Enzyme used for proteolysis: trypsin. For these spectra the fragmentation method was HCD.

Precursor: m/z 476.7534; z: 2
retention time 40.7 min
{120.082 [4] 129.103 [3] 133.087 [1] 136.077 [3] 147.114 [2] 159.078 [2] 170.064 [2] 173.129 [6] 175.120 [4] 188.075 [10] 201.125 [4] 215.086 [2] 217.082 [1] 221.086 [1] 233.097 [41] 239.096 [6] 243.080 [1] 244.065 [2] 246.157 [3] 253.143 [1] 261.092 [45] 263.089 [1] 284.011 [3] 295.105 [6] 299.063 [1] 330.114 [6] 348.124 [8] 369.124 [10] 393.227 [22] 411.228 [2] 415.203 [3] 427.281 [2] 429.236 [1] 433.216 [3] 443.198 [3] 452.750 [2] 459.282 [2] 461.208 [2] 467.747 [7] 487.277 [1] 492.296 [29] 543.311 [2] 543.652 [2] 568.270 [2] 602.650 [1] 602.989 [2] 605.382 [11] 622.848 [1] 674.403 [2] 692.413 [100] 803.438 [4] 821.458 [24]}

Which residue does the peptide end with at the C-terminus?
R = arginine.

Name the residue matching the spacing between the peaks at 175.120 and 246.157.
Gap: 71.037 | Match: alanine (A) | Residue mass: 71.037

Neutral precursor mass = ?
951.492 Da, from (m/z − 1.00728) × 2.

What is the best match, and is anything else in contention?
MESLVFAR [high, 99%]

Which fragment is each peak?
* 692.413 = y6
* 261.092 = b2
* 233.097 = a2
* 492.296 = y4
* 821.458 = y7
* 393.227 = y3
* 605.382 = y5
* 348.124 = b3
* 467.747 = p-H2O++
* 330.114 = b3-H2O
* 173.129 = int SL-CO
* 803.438 = y7-H2O
* 175.120 = y1
* 201.125 = int SL
* 120.082 = imm F
* 246.157 = y2
* 443.198 = b4-H2O
* 433.216 = a4
* 411.228 = y7++
* 461.208 = b4
* 674.403 = y6-H2O
* 243.080 = b2-H2O
* 217.082 = int ES
* 429.236 = int ESLV

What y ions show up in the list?
y1, y2, y3, y4, y5, y6 and y7.

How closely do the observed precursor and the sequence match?
Taking 476.7497 as the calculated m/z, the error equals +7.8 ppm.

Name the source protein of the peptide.
NUAK family SNF1-like kinase 2 (NUAK2, Q9H093), residues 1 to 8.

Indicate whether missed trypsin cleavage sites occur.
No.